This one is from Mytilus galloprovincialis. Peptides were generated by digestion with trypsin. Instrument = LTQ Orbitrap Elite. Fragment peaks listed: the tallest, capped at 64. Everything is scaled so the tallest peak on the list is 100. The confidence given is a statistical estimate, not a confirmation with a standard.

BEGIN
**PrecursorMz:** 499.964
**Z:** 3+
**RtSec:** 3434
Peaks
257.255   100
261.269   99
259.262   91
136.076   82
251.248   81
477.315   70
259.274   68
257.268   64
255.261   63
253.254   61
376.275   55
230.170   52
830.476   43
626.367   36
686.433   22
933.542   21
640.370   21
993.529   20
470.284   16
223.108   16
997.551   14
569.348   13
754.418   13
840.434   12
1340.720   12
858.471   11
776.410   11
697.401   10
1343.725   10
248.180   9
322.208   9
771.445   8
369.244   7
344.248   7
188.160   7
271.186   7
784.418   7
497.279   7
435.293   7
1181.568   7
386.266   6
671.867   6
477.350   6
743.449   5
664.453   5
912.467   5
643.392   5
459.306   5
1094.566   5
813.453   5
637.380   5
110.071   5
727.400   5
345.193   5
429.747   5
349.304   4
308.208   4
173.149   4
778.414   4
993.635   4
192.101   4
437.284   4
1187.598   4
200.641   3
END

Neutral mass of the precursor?
1496.870 Da [(m/z − 1.00728) × 3].

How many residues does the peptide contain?
The peptide has 10 residues.

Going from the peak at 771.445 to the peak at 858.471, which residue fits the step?
It works out to 87.026, which fits serine (S) (residue mass 87.032).

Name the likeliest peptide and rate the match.
[TMT6plex]-RTVGAGSYTK[TMT6plex] 0.99

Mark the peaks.
y1 (376.275), y2 (477.315), y3 (640.370), y4 (727.400), y5 (784.418), b1 (386.266), b4 (643.392), b4^2 (322.208), b6 (771.445), b7 (858.471), b7^2 (429.747), y2-H2O (459.306), y8-H2O (993.529), y8-H2O^2 (497.279), b2-NH3 (470.284), b3-NH3 (569.348), b4-NH3 (626.367), b5-NH3 (697.401), b6-NH3 (754.418), immonium Y (136.076)

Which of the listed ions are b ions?
b1, b4, b6 and b7.

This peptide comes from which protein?
Uncharacterized protein (MGAL_10B007170, A0A8B6D801), residues 52 to 61.

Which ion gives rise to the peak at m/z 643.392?
The ion at m/z 643.392 is b4, corresponding to the first 4 residues (RTVG), charge 1+.

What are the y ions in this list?
y1, y2, y3, y4 and y5.